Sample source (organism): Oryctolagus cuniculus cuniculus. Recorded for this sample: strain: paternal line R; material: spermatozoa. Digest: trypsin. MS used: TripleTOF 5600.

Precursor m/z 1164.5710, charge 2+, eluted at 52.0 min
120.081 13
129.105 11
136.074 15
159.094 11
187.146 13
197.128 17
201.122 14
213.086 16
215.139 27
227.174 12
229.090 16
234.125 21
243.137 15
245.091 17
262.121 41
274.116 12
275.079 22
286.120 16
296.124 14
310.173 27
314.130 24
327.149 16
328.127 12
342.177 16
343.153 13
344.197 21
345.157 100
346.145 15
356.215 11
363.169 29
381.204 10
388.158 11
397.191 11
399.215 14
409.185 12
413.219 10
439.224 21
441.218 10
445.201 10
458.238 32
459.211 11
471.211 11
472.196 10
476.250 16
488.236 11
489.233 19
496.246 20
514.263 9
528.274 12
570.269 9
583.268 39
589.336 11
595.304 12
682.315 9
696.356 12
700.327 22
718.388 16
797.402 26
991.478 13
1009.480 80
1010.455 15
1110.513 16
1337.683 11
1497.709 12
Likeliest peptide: NFTLLEIC[Carbamidomethyl]NLTPDTLSGEYK
Confidence in the match: 0.99
Modifications: carbamidomethylation on C8
Molecular formula: C103H162N24O35S
Share of listed intensity explained: 63%
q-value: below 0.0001
Source protein: Calcium-activated neutral proteinase 11 (CAPN11, G1TDX0)
Order not fixed by the main ion series: N1-F2, N9-L10, P12-D13, Y19-K20
Interpreted peaks: 310.173 -> y2; 439.224 -> y3; 496.246 -> y4; 583.268 -> y5; 696.356 -> y6; 797.402 -> y7; 1009.480 -> y9; 1110.513 -> y10; 1337.683 -> y12; 1497.709 -> y13; 262.121 -> b2; 363.169 -> b3; 476.250 -> b4; 589.336 -> b5; 718.388 -> b6; 991.478 -> b8; 245.091 -> b2-NH3; 345.157 -> b3-H2O; 346.145 -> b3-NH3; 458.238 -> b4-H2O; 234.125 -> a2; 187.146 -> int. TL-CO; 197.128 -> int. TL-H2O; 201.122 -> int. LS; 213.086 -> int. PD; 215.139 -> int. TL; 227.174 -> int. LL; 275.079 -> int. C[Carbamidomethyl]N; 356.215 -> int. LLE; 120.081 -> Imm-F; 136.074 -> Imm-Y